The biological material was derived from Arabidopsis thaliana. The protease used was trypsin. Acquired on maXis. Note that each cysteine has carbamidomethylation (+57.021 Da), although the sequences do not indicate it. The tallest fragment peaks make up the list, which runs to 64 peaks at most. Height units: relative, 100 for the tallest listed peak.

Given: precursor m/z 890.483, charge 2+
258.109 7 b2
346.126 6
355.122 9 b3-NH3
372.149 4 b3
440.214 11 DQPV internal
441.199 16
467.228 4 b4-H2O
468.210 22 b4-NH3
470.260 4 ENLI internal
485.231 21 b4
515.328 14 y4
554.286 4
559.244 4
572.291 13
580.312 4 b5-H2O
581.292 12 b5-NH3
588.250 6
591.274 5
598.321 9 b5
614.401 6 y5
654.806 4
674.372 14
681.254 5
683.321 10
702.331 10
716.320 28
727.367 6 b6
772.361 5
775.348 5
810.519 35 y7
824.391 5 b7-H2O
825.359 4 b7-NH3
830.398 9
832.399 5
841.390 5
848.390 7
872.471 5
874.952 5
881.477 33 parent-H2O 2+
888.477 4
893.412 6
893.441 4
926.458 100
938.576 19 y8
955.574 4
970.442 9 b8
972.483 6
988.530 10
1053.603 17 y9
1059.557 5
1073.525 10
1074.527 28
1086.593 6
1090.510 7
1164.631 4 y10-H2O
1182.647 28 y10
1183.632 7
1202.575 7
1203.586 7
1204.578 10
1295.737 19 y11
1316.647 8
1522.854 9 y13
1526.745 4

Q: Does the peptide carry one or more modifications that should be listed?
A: None to report.

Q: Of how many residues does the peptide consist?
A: Its length is 15 residues.

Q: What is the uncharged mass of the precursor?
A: 1778.951 Da; that is (m/z − 1.00728) times 2.

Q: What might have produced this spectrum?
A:
1. QENLIEDQPVVNLLR | 0.99

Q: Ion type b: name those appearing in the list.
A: b2, b3, b4, b5, b6 and b8.